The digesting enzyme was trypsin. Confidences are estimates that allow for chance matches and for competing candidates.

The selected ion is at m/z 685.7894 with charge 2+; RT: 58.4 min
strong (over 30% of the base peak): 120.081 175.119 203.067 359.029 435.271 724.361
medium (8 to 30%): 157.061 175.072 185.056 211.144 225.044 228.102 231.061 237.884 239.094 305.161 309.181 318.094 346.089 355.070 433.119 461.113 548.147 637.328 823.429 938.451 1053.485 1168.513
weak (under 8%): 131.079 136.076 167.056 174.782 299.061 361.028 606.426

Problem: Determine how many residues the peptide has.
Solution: Residues: 12.

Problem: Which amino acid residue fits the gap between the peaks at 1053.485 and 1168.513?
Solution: Gap: 115.028 | Match: aspartate (D) | Residue mass: 115.027

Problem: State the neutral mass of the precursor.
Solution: 1369.564 Da, the result of (m/z minus 1.00728) times 2.

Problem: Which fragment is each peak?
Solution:
- 175.119: y1
- 435.271: y3
- 637.328: y5
- 724.361: y6
- 823.429: y7
- 938.451: y8
- 1053.485: y9
- 1168.513: y10
- 203.067: b2
- 318.094: b3
- 433.119: b4
- 548.147: b5
- 305.161: y2-NH3
- 185.056: b2-H2O
- 175.072: a2
- 231.061: DD internal
- 346.089: DDD internal
- 461.113: DDDD internal
- 120.081: immonium F

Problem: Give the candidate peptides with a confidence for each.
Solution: SDDDDVSSDLFR (firm, 99%)

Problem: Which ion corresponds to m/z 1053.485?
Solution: m/z 1053.485 represents y9, namely the last 9 residues (DDVSSDLFR), charge 1+.

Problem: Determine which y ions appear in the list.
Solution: y1, y3, y5, y6, y7, y8, y9 and y10.